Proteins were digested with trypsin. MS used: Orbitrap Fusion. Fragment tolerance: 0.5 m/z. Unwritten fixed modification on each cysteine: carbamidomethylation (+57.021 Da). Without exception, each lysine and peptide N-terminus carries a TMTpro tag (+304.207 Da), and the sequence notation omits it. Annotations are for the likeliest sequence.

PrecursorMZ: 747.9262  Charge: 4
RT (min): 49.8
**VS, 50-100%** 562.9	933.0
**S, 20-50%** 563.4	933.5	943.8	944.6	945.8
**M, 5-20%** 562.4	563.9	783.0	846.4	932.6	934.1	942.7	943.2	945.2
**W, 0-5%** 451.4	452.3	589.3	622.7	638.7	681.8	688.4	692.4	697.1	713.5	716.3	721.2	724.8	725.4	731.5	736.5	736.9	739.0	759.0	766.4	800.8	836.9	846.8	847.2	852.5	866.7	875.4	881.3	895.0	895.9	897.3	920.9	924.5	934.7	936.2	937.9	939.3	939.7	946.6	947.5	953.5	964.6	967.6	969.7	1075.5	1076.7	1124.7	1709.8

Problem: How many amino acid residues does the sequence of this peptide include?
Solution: Residue count: 16.

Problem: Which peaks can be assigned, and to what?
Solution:
ion	m/z
y1	451.4
y5	1124.7
y5^2	562.9
b1	452.3
b2	589.3
b3	688.4
b6	1075.5
b8^2	783.0
b10^2	875.4
b11^2	933.0

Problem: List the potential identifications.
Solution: FHVEEEGKGQDPSGKK
Conf.: almost certain, 99%

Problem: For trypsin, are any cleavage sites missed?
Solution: Missed sites: 2, after K8 and K15.

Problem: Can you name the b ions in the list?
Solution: b1, b2, b3, b6, b8, b10 and b11.

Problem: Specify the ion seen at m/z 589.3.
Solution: m/z 589.3 is b2: the first 2 residues (FH), charge 1+.

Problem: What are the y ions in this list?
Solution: y1 and y5.